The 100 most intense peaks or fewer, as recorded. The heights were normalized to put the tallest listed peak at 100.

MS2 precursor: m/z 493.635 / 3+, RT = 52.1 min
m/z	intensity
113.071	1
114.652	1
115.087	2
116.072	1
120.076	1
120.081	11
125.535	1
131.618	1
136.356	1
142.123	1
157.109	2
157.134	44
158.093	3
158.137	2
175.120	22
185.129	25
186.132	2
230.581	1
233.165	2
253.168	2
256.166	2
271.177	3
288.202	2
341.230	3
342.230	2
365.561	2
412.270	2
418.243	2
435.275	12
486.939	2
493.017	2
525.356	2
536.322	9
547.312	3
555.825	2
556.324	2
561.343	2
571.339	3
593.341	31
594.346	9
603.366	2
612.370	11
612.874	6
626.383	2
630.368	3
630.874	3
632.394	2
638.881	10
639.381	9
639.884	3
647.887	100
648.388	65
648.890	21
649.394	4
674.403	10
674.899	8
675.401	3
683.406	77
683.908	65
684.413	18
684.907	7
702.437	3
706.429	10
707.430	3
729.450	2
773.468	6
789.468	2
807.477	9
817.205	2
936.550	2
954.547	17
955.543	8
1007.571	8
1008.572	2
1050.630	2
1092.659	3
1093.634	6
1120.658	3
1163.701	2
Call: LAALRLFTGLTFR
Assignment confidence: 0.98
Chemical formula: C70H115N19O16
Explained intensity: 83%
Observed mass: 1477.883 Da
Matched peaks: 120.08 [imm(F)], 157.11 [y1-H2O], 157.13 [a2], 158.09 [y1-NH3], 158.14 [a2 M+1], 175.12 [y1], 185.13 [b2], 186.13 [b2 M+1], 256.17 [b3], 341.23 [internal ALR], 342.23 [internal ALR M+1], 412.27 [internal AALR], 525.36 [b5], 536.32 [y4], 547.31 [y9-NH3^2], 555.83 [y9^2], 556.32 [y9^2 M+1], 593.34 [y5], 594.35 [y5 M+1], 603.37 [y10-H2O^2], 612.37 [y10^2], 612.87 [y10^2 M+1], 638.88 [y11-H2O^2], 639.38 [y11-H2O^2 M+1], 639.88 [y11-H2O^2 M+2], 647.89 [y11^2], 648.39 [y11^2 M+1], 648.89 [y11^2 M+2], 649.39 [y11^2 M+3], 674.40 [y12-H2O^2], 674.90 [y12-H2O^2 M+1], 675.40 [y12-H2O^2 M+2], 683.41 [y12^2], 683.91 [y12^2 M+1], 684.41 [y12^2 M+2], 954.55 [y8], 955.54 [y8 M+1]

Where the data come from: The sample material stems from Homo sapiens. Note that fragmentation was by HCD.